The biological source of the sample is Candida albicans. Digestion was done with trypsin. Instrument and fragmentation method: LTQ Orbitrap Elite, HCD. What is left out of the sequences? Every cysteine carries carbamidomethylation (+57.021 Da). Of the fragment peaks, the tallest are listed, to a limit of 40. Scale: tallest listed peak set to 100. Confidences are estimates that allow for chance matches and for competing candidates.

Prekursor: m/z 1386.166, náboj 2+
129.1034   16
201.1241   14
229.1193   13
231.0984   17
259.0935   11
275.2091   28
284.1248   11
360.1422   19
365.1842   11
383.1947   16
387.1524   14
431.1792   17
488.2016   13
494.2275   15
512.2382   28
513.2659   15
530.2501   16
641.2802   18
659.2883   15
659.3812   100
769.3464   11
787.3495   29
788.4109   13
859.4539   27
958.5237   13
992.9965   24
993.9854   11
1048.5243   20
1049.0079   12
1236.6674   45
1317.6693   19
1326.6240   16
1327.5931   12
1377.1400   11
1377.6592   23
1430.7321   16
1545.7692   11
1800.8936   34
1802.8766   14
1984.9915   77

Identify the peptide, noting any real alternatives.
#1 EVATEEQPSPSADITEEVAEPTADKK (very high)

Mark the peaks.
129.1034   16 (y1-H2O)
201.1241   14 (a2)
229.1193   13 (b2)
231.0984   17 (TE internal)
259.0935   11 (EE internal)
275.2091   28 (y2)
284.1248   11 (?)
360.1422   19 (TEE internal)
365.1842   11 (?)
383.1947   16 (b4-H2O)
387.1524   14 (EEQ internal)
431.1792   17 (ATEE internal)
488.2016   13 (TEEQ internal)
494.2275   15 (?)
512.2382   28 (b5-H2O)
513.2659   15 (PTADK internal)
530.2501   16 (b5)
641.2802   18 (b6-H2O)
659.2883   15 (b6)
659.3812   100 (y6)
769.3464   11 (b7-H2O)
787.3495   29 (b7)
788.4109   13 (y7)
859.4539   27 (y8)
958.5237   13 (y9)
992.9965   24 (y19++)
993.9854   11 (?)
1048.5243   20 (y20-NH3++)
1049.0079   12 (?)
1236.6674   45 (?)
1317.6693   19 (y12)
1326.6240   16 (?)
1327.5931   12 (?)
1377.1400   11 (prec-H2O++)
1377.6592   23 (prec-NH3++)
1430.7321   16 (y13)
1545.7692   11 (y14)
1800.8936   34 (y17)
1802.8766   14 (?)
1984.9915   77 (y19)

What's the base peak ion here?
m/z 659.3812 is assigned as y6, that is, the last 6 residues (PTADKK), charge 1+.

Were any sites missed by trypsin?
The missed-cleavage count is 1, with no cut after K25.

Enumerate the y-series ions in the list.
y2, y6, y7, y8, y9, y12, y13, y14, y17 and y19.

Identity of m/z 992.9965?
The signal at m/z 992.9965 is annotated y19++: the last 19 residues (PSPSADITEEVAEPTADKK), charge 2+.